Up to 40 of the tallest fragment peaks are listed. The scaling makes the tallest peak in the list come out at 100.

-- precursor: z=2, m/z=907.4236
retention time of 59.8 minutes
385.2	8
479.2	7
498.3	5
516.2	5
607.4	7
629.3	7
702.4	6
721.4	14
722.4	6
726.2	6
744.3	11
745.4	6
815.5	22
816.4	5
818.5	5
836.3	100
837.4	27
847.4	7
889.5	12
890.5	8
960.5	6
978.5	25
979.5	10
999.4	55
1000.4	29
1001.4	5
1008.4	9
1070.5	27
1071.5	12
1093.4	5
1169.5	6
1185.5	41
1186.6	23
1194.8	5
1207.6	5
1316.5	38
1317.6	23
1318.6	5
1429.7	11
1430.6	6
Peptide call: LAAEIMDAYN[Deamidated]NQGGAFK
How sure: highly likely, 85%
Competing matches: LAAEIMDAYNN[Deamidated]QGGAFK - less likely, 15%
Formula: C79H120N20O27S; Theoretical neutral mass: 1812.8353 Da; Backbone bonds with an ion: 9 of 16; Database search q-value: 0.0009
Annotated peaks (best match):
385.2	8 b(4)
479.2	7 y(5)
498.3	5 b(5)
516.2	5 n/a
607.4	7 y(6)
629.3	7 b(6)
702.4	6 n/a
721.4	14 y(7)
722.4	6 y(7) isotope
726.2	6 b(7)-H2O
744.3	11 b(7)
745.4	6 b(7) isotope
815.5	22 b(8) or y(15) 2+
816.4	5 n/a
818.5	5 n/a
836.3	100 y(8)
837.4	27 y(8) isotope
847.4	7 n/a
889.5	12 n/a
890.5	8 n/a
960.5	6 b(9)-H2O
978.5	25 b(9)
979.5	10 b(9) isotope
999.4	55 y(9)
1000.4	29 y(9) isotope
1001.4	5 n/a
1008.4	9 n/a
1070.5	27 y(10)
1071.5	12 y(10) isotope
1093.4	5 b(10)
1169.5	6 n/a
1185.5	41 y(11)
1186.6	23 y(11) isotope
1194.8	5 n/a
1207.6	5 b(11)
1316.5	38 y(12)
1317.6	23 n/a
1318.6	5 n/a
1429.7	11 y(13)
1430.6	6 y(13) isotope

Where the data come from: Proteins were cut into peptides with trypsin. Data were collected with CID fragmentation on LTQ Orbitrap Velos. Fragment masses are of low resolution, good to about 0.5 m/z.